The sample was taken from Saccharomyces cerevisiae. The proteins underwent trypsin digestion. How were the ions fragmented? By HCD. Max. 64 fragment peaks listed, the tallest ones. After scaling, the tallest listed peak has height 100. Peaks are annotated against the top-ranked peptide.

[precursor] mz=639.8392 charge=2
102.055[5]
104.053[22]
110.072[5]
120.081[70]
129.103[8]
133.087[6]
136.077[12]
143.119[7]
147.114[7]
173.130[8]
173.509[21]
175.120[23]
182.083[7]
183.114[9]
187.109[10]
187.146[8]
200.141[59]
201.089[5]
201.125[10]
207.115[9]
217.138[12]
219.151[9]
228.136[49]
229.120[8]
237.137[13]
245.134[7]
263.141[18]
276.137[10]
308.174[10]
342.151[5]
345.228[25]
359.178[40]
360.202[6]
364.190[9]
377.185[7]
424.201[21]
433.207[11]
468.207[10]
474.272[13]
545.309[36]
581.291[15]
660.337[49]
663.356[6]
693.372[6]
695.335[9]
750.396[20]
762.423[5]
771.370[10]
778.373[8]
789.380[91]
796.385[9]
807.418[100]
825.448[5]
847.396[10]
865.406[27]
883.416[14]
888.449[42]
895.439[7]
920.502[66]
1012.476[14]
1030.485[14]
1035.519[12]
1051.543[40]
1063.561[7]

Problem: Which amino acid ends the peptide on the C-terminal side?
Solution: Residue: arginine (R).

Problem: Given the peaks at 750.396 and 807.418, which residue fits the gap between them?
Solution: The separation is 57.022, consistent with glycine (G) at residue mass 57.021.

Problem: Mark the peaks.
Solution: y1 175.120; y3 360.202; y6 693.372; y7 750.396; y8 807.418; y9 920.502; y10 1051.543; b2 228.136; b3 359.178; b3-NH3 342.151; a2 200.141; M immonium 104.053; Y immonium 136.077

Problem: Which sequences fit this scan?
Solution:
- NLMLGGGYLGQR	near certain

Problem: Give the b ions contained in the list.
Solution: b2 and b3.

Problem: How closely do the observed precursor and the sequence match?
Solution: The error is +6.9 ppm relative to the theoretical m/z of 639.8348.

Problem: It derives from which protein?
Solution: Sulfite reductase [NADPH] subunit beta (MET5, P47169), residues 1368 to 1379.

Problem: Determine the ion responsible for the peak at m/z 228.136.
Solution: Assignment for m/z 228.136: b2, i.e. the first 2 residues (NL), charge 1+.